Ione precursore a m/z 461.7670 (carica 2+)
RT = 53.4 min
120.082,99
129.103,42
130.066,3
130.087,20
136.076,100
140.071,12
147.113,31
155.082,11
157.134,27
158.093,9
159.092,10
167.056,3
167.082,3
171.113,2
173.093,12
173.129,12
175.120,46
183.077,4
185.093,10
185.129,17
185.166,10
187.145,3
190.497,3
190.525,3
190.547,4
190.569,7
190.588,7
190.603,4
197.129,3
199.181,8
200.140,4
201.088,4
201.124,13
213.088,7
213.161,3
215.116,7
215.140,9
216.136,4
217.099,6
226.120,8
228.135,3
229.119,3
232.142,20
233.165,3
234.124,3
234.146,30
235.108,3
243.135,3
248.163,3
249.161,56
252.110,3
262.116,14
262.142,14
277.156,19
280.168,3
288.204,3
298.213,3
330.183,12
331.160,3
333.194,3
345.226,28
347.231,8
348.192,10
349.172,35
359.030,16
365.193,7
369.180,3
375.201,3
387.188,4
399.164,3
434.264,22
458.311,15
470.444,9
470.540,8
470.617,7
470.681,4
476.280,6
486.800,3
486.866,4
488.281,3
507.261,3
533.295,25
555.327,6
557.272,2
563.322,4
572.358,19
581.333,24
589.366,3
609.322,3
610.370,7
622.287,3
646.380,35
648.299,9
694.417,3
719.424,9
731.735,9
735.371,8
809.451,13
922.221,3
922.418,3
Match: LYLALSDK
How sure: 0.99
Modified residues: none | Chemical formula: C43H71N9O13 | Calculated monoisotopic mass: 921.5171 Da | Share of listed intensity explained: 35% | Bonds covered: 6 of 7 | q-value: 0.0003 | Protein: Nesprin-2 (SYNE2, Q8WXH0) | Position in protein: 4578-4585 | Measured neutral mass: 921.519 Da | Order not shown by the fragments: A4-L5
Peak annotations: 129.103 y1-H2O, 130.087 y1-NH3, 136.076 Imm-Y, 147.113 y1, 249.161 a2, 262.142 y2, 277.156 b2, 298.213 internal LAL, 331.160 y3-H2O, 348.192 internal YLA, 349.172 y3, 387.188 internal ALSD, 533.295 y5, 646.380 y6, 809.451 y7

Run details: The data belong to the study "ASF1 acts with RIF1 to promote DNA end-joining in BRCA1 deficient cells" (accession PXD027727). The sample is from Homo sapiens. Conditions of this sample: strain: HEK293T; material: cells; genotype: SFB tag knock-in at endogenous RIF1 N-terminus; treatment: bait: SFB-RIF1; extract: chromatin fraction, tandem affinity purification. The peptides result from digestion with trypsin. Instrument: Q Exactive HF; fragmentation: HCD.